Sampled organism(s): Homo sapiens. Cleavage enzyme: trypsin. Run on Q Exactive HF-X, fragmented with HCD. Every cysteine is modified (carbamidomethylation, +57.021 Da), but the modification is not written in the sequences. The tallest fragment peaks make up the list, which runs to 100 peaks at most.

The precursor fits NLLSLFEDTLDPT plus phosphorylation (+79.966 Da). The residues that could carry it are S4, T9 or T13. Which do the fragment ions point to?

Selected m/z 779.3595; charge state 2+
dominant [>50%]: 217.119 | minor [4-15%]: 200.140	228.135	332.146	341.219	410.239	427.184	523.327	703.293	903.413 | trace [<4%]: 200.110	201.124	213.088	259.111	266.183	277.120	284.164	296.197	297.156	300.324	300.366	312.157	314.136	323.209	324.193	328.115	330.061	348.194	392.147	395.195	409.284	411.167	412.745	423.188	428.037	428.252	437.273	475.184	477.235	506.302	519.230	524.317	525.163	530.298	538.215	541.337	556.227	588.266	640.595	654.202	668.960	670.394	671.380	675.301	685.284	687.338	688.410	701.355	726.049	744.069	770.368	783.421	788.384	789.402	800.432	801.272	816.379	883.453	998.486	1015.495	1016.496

T9 is the site: NLLSLFEDT[Phospho]LDPT. The assignment to T9 agrees with y2 at 217.119 and y3 at 332.146, while the assignment to T13 does not. There is a fit between b4 at 428.252, b5 at 541.337 and b6 at 688.410 and T9, and none between b4 at 428.252, b5 at 541.337 and b6 at 688.410 and S4.

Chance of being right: 0.99
Peak annotations: a2 = 200.14, int(LS) = 201.12, int(DP) = 213.09, y2 = 217.12, b2 = 228.14, int(FE) = 277.12, y3-H2O = 314.14, b3-H2O = 323.21, b3-NH3 = 324.19, y3 = 332.15, b3 = 341.22, int(SLF) = 348.19, int(FED) = 392.15, b4-H2O = 410.24, b4 = 428.25, int(SLFE) = 477.24, b5-H2O = 523.33, int(DT[Phospho]LD) = 525.16, b5 = 541.34, b6-H2O = 670.39, b6-NH3 = 671.38, b6 = 688.41